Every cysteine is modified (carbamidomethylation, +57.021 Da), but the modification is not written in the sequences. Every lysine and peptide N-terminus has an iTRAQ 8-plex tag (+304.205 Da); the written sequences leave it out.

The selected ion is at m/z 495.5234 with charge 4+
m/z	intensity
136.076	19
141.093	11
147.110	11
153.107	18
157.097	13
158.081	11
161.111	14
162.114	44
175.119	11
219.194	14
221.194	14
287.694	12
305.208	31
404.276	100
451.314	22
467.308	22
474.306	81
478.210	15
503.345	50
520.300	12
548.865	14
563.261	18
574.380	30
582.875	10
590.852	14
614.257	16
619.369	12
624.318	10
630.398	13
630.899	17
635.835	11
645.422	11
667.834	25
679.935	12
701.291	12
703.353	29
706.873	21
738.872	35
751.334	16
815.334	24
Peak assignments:
  136.08 immonium Y
  175.12 y1
  404.28 b1
  503.35 b2
  574.38 b3
  582.88 b6++
  614.26 y4
  624.32 y7++
  630.90 b7-H2O++
  635.84 y8-CH4SO++
  645.42 b4
  667.83 y8++
  701.29 y5
  703.35 y9++
  706.87 y10-CH4SO++
  738.87 y10++
  751.33 y6-CH4SO
  815.33 y6
Putative IDs: {"VVAASKNSYEM(+15.99)R": 0.99}
Molecular formula: C71[13C]14H143N23[15N]2O26S
Calculated monoisotopic mass: 1978.0767 Da
Precursor error: -6.2 ppm
Explained intensity: 51%
Cleavages seen: 9 of 11
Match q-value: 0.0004
Taxon: Phaeodactylum tricornutum
Neutral mass: 1978.064 Da
Residues whose order the peaks leave open: Y9-M11

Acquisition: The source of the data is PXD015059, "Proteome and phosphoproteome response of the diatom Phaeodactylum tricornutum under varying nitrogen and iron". The biological source of the sample is Phaeodactylum tricornutum. Sample details: material: cells. Digestion: trypsin. Source instrument: LTQ Orbitrap Velos.